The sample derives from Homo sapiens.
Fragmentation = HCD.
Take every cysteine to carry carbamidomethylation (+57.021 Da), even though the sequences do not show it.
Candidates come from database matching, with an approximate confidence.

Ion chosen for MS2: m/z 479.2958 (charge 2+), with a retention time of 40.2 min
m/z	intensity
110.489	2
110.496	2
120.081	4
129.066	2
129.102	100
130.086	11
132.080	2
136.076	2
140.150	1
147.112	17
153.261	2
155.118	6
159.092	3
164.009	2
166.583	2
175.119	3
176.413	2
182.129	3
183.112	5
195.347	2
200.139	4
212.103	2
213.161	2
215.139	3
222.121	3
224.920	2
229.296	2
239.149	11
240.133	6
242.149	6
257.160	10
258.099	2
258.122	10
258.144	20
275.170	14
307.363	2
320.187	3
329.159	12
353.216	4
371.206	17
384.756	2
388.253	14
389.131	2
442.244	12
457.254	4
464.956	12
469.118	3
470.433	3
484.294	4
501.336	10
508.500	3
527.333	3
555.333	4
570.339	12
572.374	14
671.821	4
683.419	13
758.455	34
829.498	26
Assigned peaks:
m/z 147.11: y_1
m/z 275.17: y_2
m/z 388.25: y_3
m/z 501.34: y_4
m/z 572.37: y_5
m/z 758.46: y_6
m/z 829.50: y_7
m/z 200.14: b_2
m/z 457.25: b_4
m/z 570.34: b_5
m/z 683.42: b_6
m/z 129.10: y_1-H2O
m/z 130.09: y_1-NH3
m/z 257.16: y_2-H2O
m/z 258.14: y_2-NH3
m/z 182.13: b_2-H2O
m/z 183.11: b_2-NH3
m/z 242.15: internal LQ
m/z 258.12: internal AW
m/z 329.16: internal AWA
m/z 371.21: internal WAL
m/z 442.24: internal AWAL
m/z 159.09: Imm-W
Call: KAWALLQK (secure, 99%)
Modified residues: none; Elemental formula: C46H76N12O10; Monoisotopic mass: 956.5807 Da; Intensity explained: 77%; Protein: Bifunctional coenzyme A synthase (COASY, Q13057); Species: Homo sapiens; Observed mass: 956.577 Da; Order not fixed by the main ion series: none